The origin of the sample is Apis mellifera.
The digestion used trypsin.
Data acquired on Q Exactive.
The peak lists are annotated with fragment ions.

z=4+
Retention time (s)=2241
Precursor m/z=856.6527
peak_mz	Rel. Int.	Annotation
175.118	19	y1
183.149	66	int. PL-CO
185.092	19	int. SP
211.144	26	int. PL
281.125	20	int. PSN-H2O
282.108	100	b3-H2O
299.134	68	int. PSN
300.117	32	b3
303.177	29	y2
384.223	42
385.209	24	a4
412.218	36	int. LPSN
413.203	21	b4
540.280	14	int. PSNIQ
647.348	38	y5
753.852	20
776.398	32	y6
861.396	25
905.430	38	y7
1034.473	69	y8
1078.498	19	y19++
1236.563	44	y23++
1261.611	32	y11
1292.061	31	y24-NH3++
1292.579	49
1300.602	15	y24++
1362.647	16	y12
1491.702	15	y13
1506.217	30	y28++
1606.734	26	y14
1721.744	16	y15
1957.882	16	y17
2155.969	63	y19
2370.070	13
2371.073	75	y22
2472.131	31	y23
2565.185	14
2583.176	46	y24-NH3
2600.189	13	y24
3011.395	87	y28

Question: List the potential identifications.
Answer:
1) DSPLPSNIQTGGTPTHVDDETGGIEEESKEQR: 99%

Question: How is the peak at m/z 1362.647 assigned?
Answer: The ion y12 gives the peak at m/z 1362.647; it corresponds to the last 12 residues (TGGIEEESKEQR), charge 1+.